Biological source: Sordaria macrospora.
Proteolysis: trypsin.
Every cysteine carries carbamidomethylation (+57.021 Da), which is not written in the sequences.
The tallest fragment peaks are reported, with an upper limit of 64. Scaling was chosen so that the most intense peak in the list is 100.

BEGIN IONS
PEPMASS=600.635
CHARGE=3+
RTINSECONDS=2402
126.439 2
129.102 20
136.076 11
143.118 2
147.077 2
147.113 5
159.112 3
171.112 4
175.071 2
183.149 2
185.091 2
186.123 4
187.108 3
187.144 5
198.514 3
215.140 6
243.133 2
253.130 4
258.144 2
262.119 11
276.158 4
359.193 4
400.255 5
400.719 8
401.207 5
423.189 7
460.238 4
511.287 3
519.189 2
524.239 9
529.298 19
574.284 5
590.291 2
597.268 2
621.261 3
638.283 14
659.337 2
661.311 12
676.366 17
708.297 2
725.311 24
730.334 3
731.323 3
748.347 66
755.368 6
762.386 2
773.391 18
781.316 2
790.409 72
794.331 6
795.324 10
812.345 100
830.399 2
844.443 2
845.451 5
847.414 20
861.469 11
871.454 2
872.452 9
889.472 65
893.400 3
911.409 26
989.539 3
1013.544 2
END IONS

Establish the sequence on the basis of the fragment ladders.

From precursor m/z 600.635 and charge 3+, the neutral mass comes to 1798.883 Da.

From a start of water plus a proton (19.018), the y ions read from the C-terminal end:
y1 147.113: +128.095 = K
y2 276.158: +129.045 = E
y3 423.189: +147.031 = M(+15.99)
y4 524.239: +101.050 = T
y5 638.283: +114.044 = N
y6 725.311: +87.028 = S
y7 812.345: +87.034 = S
y8 911.409: +99.064 = V
Whole peptide (MH+) minus the last y ion: 888.48 = a gap that this step does not resolve

Here is the b series, read from the N-terminus and starting from a proton (1.007):
b(n) 400.255: +399.248 = a gap that this step does not resolve
b(n) 529.298: +129.043 = E
b(n) 676.366: +147.068 = F
b(n) 790.409: +114.043 = N
b(n) 889.472: +99.063 = V

So far the sequence reads <399.248>EFNVVSSNTM(ox)EK, with masses in place of the unread parts.

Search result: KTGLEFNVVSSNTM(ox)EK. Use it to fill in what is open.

KTGL weighs 399.248, for the gap of 399.248.
The whole peptide comes to 1798.877 Da, against 1798.883 measured.

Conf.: high
Peak assignments: y1-H2O 129.102 | int. GL-CO 143.118 | int. SS-CO 147.077 | y1 147.113 | int. VS-CO 159.112 | int. GL 171.112 | int. SS 175.071 | int. VS 187.108 | int. LE-CO 215.140 | int. LE 243.133 | y2-H2O 258.144 | int. FN 262.119 | y2 276.158 | y3-CH4SO 359.193 | b4 400.255 | y3 423.189 | y4-CH4SO 460.238 | b5-H2O 511.287 | y4 524.239 | b5 529.298 | y5-CH4SO 574.284 | y5-NH3 621.261 | y5 638.283 | b6-NH3 659.337 | y6-CH4SO 661.311 | b6 676.366 | y6 725.311 | y13-H2O(2+) 748.347 | b7-NH3 773.391 | b7 790.409 | y7-H2O 794.331 | y7-NH3 795.324 | y7 812.345 | y8-CH4SO 847.414 | b8-H2O 871.454 | b8-NH3 872.452 | b8 889.472 | y8-H2O 893.400 | y8 911.409